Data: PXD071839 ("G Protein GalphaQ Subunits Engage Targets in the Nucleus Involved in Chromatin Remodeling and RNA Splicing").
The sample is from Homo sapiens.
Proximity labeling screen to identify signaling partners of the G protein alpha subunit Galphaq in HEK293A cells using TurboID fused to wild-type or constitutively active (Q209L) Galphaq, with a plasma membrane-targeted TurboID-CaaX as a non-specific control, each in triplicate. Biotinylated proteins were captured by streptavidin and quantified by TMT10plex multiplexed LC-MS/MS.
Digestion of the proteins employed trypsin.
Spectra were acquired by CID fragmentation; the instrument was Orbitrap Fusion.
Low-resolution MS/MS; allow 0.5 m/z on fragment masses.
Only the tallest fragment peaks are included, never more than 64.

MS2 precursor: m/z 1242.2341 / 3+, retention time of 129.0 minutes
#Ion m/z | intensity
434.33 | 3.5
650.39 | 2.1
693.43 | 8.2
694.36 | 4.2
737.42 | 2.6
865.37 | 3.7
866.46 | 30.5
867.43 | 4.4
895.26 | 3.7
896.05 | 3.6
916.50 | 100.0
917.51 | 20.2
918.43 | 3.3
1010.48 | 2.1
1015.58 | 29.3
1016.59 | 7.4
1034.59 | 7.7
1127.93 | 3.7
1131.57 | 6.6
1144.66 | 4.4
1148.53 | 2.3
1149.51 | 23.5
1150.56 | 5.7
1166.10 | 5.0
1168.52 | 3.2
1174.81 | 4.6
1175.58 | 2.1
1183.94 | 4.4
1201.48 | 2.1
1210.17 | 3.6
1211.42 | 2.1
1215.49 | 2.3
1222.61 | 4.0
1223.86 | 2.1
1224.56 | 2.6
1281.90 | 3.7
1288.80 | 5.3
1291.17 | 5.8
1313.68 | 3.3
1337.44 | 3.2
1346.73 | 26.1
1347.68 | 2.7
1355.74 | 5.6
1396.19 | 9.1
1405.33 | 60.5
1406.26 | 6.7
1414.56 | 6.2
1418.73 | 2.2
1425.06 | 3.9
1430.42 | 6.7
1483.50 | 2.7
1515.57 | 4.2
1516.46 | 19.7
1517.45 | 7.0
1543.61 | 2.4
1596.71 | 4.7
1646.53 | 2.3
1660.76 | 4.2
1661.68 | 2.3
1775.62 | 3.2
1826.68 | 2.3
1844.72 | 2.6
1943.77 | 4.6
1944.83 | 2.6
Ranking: {"[TMTpro]-ESESEPADPGDVEEEEMDSITEVPANC[Carbamidomethyl]SVLR": "fairly high"}
Molecular formula: C146[13C]7H243N37[15N]2O64S2 | Calculated mass: 3723.6576 Da | Precursor error: +6.1 ppm | Bond coverage: 11 of 30 | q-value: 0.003 | Protein match: A-kinase anchor protein 13 (AKAP13, Q12802) | Protein positions: 1522-1552 | Taxon: Homo sapiens | Precursor neutral mass: 3723.680 Da
Ion assignments: 434.33 -> b1, 650.39 -> b3, 737.42 -> b4, 866.46 -> b5, 867.43 -> b5 13C, 916.50 -> y8, 917.51 -> y8 13C, 1015.58 -> y9, 1034.59 -> b7, 1144.66 -> y10, 1149.51 -> b8, 1150.56 -> b8 13C, 1183.94 -> b19++, 1288.80 -> y23++, 1291.17 -> b21++, 1355.74 -> b22++, 1396.19 -> b23-H2O++, 1405.33 -> b23++, 1418.73 -> b11, 1660.76 -> b28-H2O++